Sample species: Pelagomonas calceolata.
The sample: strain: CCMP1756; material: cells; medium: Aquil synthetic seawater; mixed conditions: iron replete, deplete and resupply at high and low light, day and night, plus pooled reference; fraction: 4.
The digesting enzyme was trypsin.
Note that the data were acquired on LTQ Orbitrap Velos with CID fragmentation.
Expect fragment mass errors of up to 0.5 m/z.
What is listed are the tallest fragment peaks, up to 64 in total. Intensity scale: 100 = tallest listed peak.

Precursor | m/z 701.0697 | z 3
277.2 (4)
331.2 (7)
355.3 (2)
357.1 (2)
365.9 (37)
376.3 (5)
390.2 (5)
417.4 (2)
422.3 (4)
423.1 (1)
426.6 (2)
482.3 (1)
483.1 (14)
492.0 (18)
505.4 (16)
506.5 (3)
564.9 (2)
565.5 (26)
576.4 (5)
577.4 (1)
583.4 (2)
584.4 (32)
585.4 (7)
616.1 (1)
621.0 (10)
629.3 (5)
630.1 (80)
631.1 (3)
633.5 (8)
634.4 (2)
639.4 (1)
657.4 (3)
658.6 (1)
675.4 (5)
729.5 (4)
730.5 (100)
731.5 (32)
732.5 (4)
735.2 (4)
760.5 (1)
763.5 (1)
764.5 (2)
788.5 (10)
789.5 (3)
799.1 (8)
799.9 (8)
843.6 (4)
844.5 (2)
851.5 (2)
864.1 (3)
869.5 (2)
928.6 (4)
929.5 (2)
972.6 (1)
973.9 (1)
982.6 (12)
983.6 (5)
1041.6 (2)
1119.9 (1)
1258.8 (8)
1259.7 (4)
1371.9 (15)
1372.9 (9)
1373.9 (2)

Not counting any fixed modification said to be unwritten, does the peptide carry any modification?
The answer is yes: a TMT 6/10/11-plex tag on the N-terminus and a TMT 6/10/11-plex tag on K16.

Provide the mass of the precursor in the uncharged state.
The m/z less the proton mass (1.00728), all multiplied by 3, is 2100.187 Da.

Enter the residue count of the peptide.
16 amino acid residues.

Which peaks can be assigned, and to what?
376.3: y1 +K[TMT6plex], 505.4: y2 +E, 576.4: y3 +A, 633.5: y4 +G, 730.5: y5 +P, 365.9: y5 2+, 843.6: y6 +I, 422.3: y6 2+, 972.6: y7 +E, 331.2: b1 +[TMT6plex]-T, 584.4: b4 +PGV, 869.5: b7 +PTS, 982.6: b8 +I, 492.0: b8 2+, 565.5: b9 2+ +F, 1258.8: b10 +E, 630.1: b10 2+, 1371.9: b11 +I, 735.2: b12 2+ +P, 799.1: b14 2+ +GA, 799.9: y13-H2O 2+, 483.1: b8-H2O 2+, 621.0: b10-H2O 2+, 506.5: y2 isotope, 577.4: y3 isotope, 585.4: b4 isotope, 634.4: y4 isotope, 731.5: y5 isotope, 844.5: y6 isotope, 983.6: b8 isotope, 1259.7: b10 isotope, 1372.9: b11 isotope

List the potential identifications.
[TMT6plex]-TPGVPTSIFEIPGAEK[TMT6plex] (prob. 99%)